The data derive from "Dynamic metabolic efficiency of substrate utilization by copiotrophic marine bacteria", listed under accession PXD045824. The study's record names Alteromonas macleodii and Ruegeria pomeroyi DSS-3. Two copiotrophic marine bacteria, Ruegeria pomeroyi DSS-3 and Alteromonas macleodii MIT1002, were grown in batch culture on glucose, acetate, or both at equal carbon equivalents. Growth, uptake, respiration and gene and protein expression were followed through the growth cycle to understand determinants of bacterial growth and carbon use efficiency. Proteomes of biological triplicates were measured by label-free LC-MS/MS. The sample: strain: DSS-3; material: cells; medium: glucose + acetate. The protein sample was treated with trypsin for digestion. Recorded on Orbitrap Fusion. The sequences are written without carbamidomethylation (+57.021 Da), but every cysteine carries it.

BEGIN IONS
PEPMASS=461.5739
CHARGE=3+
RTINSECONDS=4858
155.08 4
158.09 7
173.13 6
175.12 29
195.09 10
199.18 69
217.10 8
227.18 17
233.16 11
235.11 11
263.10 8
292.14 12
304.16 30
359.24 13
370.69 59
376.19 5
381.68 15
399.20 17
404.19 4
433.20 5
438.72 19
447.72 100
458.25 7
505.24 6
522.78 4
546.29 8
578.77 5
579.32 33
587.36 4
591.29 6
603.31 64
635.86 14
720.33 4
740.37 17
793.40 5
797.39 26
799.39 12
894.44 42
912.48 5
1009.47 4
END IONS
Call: ILFDPGHGLEER
Match confidence: 99%
Formula: C62H95N17O19 | Calculated monoisotopic mass: 1381.6990 Da | Precursor mass error: +0.6 ppm | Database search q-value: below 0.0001 | Protein match: NAD kinase (nadK, Q5LPA9) | Taxon: Ruegeria pomeroyi | Observed mass: 1381.700 Da | Order not shown by the fragments: none
Identified fragments: 447.72 -> y8^2 | 199.18 -> a2 | 603.31 -> y5 | 370.69 -> y6^2 | 894.44 -> y8 | 304.16 -> y2 | 175.12 -> y1 | 797.39 -> y7 | 438.72 -> y8-H2O^2 | 399.20 -> y7^2 | 740.37 -> y6 | 227.18 -> b2 | 292.14 -> internal-PGH | 235.11 -> internal-FD-CO | 195.09 -> internal-GH | 263.10 -> internal-FD | 546.29 -> y4 | 158.09 -> y1-NH3 | 505.24 -> y9^2 | 591.29 -> internal-PGHGLE | 433.20 -> y3 | 578.77 -> y10^2 | 376.19 -> internal-LFD | 1009.47 -> y9 | 155.08 -> internal-PG